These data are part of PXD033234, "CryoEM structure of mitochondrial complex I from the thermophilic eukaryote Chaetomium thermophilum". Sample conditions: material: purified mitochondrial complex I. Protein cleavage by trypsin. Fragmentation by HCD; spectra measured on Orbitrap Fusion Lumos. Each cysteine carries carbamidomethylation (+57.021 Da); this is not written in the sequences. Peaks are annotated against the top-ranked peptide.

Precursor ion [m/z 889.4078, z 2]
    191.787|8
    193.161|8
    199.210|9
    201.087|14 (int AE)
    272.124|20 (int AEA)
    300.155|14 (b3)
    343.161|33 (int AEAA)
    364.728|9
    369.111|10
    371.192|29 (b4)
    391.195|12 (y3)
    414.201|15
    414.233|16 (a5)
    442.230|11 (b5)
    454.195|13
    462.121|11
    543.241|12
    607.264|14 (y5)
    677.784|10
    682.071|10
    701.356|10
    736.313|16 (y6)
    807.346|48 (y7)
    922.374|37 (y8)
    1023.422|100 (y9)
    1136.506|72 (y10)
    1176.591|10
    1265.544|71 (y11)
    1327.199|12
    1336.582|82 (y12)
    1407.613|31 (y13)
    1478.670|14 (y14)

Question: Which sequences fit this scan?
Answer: VAEAAAELTDAETDESR (firm, 99%)

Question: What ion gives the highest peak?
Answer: The peak at m/z 1023.422 is y9: the last 9 residues (TDAETDESR), charge 1+.

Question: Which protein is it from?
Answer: Sensitive to high expression protein 9, mitochondrial (CTHT_0037090, G0S7P7, Chaetomium thermophilum), residues 306 to 322.

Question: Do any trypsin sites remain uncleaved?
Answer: No missed cleavages.